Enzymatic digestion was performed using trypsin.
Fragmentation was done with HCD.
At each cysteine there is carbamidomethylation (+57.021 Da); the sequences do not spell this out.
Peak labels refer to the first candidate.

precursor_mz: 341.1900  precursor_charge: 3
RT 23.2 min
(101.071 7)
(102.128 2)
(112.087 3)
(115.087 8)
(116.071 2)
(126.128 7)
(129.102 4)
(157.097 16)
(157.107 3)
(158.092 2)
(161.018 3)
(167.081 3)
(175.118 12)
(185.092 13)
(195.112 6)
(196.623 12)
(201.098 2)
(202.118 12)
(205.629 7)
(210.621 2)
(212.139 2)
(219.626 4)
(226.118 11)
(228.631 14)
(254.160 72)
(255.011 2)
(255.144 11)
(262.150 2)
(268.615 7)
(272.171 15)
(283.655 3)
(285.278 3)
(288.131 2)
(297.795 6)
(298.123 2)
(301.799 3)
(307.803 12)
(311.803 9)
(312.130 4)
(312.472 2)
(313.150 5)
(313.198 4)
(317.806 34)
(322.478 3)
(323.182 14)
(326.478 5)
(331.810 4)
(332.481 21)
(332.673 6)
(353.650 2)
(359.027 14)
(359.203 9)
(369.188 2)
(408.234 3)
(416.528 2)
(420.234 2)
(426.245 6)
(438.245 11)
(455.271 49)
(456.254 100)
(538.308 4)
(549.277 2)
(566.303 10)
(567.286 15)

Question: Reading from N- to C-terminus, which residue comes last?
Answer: Arginine, R.

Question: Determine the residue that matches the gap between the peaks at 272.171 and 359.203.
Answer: The match is serine (S): gap 87.032, residue mass 87.032.

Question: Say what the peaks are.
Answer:
- y1 +R, 175.118
- y2 +P, 272.171
- y3 +S, 359.203
- y4 +P, 456.254
- y4^2, 228.631
- b2 +RP, 254.160
- b4 +SP, 438.245
- b4^2, 219.626
- b5 +Q, 566.303
- b5^2, 283.655
- y1-H2O, 157.107
- y1-NH3, 158.092
- y2-NH3, 255.144
- y5-NH3, 567.286
- y6-NH3^2, 332.673
- b3-H2O, 323.182
- b4-H2O, 420.234
- b4-H2O^2, 210.621
- b5-NH3, 549.277
- a3, 313.198
- a5, 538.308
- int(PS-CO), 157.097
- int(PS-H2O), 167.081
- int(PS), 185.092
- int(PQ), 226.118
- int(SPQ), 313.150
- Imm-Q, 101.071
- Imm-R-NH3, 112.087

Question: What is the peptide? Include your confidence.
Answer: RPSPQPSPR - 98%

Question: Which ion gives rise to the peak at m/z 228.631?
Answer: At m/z 228.631: y4^2, corresponding to the last 4 residues (PSPR), charge 2+.

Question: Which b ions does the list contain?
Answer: b2, b4 and b5.

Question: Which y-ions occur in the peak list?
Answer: y1, y2, y3 and y4.